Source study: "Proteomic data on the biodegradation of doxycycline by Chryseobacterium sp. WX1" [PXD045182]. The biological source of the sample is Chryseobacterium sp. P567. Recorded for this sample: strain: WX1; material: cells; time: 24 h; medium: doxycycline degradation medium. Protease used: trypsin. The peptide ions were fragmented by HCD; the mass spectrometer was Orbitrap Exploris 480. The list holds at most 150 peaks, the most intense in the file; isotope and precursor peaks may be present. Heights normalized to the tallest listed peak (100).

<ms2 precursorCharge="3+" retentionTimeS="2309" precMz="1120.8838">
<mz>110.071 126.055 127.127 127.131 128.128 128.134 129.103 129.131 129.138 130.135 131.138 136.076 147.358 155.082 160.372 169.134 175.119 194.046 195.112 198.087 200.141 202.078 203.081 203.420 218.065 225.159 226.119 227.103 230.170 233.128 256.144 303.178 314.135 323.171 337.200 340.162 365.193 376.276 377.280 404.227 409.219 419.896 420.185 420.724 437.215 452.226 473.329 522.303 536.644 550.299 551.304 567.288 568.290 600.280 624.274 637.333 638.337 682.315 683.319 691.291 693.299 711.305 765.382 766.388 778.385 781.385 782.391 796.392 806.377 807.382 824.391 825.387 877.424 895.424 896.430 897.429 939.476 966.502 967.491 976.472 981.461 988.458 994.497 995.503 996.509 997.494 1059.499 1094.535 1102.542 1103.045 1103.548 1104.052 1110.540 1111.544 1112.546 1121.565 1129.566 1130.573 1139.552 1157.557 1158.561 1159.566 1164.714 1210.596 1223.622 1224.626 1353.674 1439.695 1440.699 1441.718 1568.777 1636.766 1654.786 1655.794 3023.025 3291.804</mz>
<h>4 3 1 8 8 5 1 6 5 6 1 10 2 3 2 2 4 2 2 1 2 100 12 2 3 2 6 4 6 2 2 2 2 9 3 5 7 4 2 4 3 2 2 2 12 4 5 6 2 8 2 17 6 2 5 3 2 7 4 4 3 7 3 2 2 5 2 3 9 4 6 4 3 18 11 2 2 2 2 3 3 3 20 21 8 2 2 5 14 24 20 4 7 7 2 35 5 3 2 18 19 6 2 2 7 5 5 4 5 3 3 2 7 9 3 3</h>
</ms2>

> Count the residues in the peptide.
Its length is 31 residues.

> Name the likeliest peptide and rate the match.
AGVHSGDSIAVYPPQNISQSEIDTLVDYTQR
Confidence: very strong

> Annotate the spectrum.
y19^2+i	1103.045
y8	995.503
b11	994.497
y19^2+2i	1103.548
b12+i	1158.561
b10	895.424
b12	1157.557
y4	567.288
y19^2	1102.542
int. PPQN	437.215
b10+i	896.430
imm Y	136.076
y14+i	1655.794
int. PPQ	323.171
b9-H2O	806.377
y8+i	996.509
int. PPQNI	550.299
reporter ion	127.131
reporter ion	128.128
y9	1110.540
y5	682.315
b8	711.305
y10	1223.622
y9+i	1111.544
b4	365.193
y14	1654.786
int. PQ	226.119
reporter ion	130.135
b9	824.391
b12+2i	1159.566
reporter ion	129.131
y4+i	568.290
y6	781.385
reporter ion	128.134
int. PQN	340.162
y10+i	1224.626
a12	1129.566
reporter ion	129.138
b7	624.274
y12+i	1440.699
imm H	110.071
y1	175.119
y19^2+3i	1104.052
b9-H2O+i	807.382
y3	404.227
y12	1439.695
y5+i	683.319
b5	452.226
b9+i	825.387
a4	337.200
b8-H2O	693.299
a12+i	1130.573
a9	796.392
int. PPQNIS	637.333
b10-H2O	877.424
b11-H2O	976.472
b12-H2O	1139.552
y14-H2O	1636.766
y2	303.178
a11	966.502
y9+2i	1112.546
b10+2i	897.429
y6+i	782.391
int. PPQNI+i	551.304
int. PPQNIS+i	638.337
int. PP	195.112
a3	200.141
reporter ion	127.127
reporter ion	131.138